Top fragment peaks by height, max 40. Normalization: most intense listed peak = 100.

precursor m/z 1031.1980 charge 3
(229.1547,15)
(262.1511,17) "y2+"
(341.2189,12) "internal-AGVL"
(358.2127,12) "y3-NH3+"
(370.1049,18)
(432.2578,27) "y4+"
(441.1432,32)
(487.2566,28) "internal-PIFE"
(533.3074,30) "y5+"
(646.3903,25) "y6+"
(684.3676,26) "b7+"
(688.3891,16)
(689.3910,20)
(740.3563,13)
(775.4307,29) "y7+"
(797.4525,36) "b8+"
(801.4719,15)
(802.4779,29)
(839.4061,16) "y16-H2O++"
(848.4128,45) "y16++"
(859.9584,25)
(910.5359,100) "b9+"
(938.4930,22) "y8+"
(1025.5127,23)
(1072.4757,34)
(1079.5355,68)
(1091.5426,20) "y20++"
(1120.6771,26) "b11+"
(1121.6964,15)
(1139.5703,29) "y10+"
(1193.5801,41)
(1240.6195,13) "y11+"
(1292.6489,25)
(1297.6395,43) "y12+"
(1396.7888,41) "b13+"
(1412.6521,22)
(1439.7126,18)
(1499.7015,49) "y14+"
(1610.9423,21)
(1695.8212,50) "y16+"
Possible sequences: {"KDNVAGVLLPIFEPVSDGTNSYELTGLSR": "fairly confident"}
Mods: none
Formula: C137H219N35O46
Monoisotopic mass: 3090.5873 Da
Bonds covered: 15 of 28
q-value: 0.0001
Protein: V-type proton ATPase subunit D (NEMVEDRAFT_v1g104847, A7S4Z2)
Measured neutral mass: 3090.572 Da
Stretches of unproven order: K1-V7, P10-I11, F12-E13, P14-V15, S16-D17, N20-S21, G26-L27, S28-R29

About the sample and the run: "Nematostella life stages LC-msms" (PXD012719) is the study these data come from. The sample was obtained from Nematostella vectensis. Proteolysis was carried out with trypsin. For these measurements the instrument was Q Exactive and fragmentation was done by HCD.